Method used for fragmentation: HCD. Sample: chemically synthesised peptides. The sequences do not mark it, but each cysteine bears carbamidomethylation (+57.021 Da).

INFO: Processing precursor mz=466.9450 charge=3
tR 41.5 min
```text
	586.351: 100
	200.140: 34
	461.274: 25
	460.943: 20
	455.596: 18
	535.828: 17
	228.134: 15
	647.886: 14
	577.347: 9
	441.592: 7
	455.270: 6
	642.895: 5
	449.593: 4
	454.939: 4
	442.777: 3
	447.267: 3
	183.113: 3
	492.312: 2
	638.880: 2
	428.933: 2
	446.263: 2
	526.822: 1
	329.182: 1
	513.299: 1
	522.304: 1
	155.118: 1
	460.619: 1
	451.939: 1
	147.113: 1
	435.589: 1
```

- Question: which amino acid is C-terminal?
  It is lysine (K).

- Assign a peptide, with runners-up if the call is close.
  - NLTSVARIFLHK, probability 99%

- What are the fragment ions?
  147.113  y1
442.777  y7++
492.312  y8++
535.828  y9++
586.351  y10++
642.895  y11++
428.933  y11+++
228.134  b2
329.182  b3
526.822  y9-H2O++
577.347  y10-H2O++
200.140  a2
460.943  parent-H2O+++
461.274  parent-NH3+++